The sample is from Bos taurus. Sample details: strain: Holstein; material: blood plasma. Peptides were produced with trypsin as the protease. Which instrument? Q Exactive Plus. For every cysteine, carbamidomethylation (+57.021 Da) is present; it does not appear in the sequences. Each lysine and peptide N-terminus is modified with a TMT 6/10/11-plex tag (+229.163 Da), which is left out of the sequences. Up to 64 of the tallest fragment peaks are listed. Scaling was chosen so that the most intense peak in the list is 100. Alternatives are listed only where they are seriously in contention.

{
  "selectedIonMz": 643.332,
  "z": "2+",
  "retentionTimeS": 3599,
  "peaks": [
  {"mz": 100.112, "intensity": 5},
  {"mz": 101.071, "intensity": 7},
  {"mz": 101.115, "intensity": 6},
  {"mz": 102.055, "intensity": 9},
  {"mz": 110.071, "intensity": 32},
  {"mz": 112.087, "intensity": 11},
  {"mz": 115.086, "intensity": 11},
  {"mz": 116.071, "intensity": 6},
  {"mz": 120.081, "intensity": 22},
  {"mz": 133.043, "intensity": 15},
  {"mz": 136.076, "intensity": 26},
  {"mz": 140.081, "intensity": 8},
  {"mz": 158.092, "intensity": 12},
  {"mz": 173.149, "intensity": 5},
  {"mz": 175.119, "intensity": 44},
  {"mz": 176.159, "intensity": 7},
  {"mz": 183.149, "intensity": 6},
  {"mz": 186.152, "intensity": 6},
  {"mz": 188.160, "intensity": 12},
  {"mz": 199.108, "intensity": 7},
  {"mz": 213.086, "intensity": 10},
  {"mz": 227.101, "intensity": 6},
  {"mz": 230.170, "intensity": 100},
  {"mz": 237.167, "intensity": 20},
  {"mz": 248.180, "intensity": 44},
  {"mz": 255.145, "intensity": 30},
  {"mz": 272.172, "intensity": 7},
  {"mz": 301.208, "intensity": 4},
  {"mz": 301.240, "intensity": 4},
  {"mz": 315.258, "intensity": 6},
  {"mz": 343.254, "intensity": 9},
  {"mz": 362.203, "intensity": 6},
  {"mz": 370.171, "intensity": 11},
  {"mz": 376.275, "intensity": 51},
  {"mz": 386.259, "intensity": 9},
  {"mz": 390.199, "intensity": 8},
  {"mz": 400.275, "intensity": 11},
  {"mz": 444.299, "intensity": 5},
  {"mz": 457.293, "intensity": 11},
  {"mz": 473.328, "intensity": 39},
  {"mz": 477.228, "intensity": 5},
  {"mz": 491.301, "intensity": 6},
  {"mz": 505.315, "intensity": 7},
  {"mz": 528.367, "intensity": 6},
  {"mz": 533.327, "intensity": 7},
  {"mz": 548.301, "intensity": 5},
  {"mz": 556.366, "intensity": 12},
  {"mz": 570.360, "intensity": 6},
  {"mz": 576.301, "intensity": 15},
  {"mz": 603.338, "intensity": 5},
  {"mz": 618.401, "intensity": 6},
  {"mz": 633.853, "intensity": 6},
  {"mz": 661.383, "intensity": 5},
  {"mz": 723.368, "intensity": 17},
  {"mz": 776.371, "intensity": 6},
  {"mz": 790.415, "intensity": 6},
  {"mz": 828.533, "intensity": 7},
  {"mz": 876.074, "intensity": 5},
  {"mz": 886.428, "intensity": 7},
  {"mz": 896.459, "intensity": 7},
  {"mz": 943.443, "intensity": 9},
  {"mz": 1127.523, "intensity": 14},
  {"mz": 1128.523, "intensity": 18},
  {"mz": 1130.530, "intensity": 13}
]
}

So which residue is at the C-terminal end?
The residue is arginine (R).

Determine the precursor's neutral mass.
The value is 1284.649 Da, the product of (m/z − 1.00728) and 2.

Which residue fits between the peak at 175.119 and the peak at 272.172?
The residue mass of proline (P) is 97.053, which matches the gap of 97.053.

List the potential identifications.
CSVFYGAPR - 0.99

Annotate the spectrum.
112.09 (Imm-R-NH3); 120.08 (Imm-F); 133.04 (Imm-C(cam)); 136.08 (Imm-Y); 158.09 (y1-NH3+); 175.12 (y1+); 230.17 (intact tag); 255.15 (y2-NH3+); 272.17 (y2+); 362.20 (a1+); 390.20 (b1+); 477.23 (b2+); 548.30 (a3+); 576.30 (b3+); 723.37 (b4+); 886.43 (b5+); 896.46 (y8+); 943.44 (b6+)